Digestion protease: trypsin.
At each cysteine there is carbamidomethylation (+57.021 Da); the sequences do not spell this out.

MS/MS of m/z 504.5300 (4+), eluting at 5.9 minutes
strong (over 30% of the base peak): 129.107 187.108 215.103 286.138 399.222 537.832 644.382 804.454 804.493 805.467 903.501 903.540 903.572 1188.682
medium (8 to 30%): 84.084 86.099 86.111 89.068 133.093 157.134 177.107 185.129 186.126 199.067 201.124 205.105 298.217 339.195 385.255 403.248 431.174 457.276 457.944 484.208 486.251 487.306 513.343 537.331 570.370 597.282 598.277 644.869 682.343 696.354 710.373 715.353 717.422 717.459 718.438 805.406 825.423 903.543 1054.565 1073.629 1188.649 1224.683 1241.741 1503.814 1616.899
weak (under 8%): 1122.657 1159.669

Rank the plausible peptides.
DVAILSEVDGIVSFGKPIR, probability 0.99

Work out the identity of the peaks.
187.108 [a2], 215.103 [b2], 286.138 [b3], 385.255 [y3], 399.222 [b4], 431.174 [SEVD internal], 513.343 [y4], 537.331 [y10 2+], 570.370 [y5], 644.382 [y12 2+], 710.373 [b7-H2O], 903.540 [y8], 1073.629 [y10], 1188.682 [y11], 1503.814 [y14], 1616.899 [y15]

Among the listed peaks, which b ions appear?
b2, b3 and b4.

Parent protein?
Bifunctional DNA-directed RNA polymerase subunit beta-beta' (rpoBC, O25806, Helicobacter pylori), residues 2663 to 2681.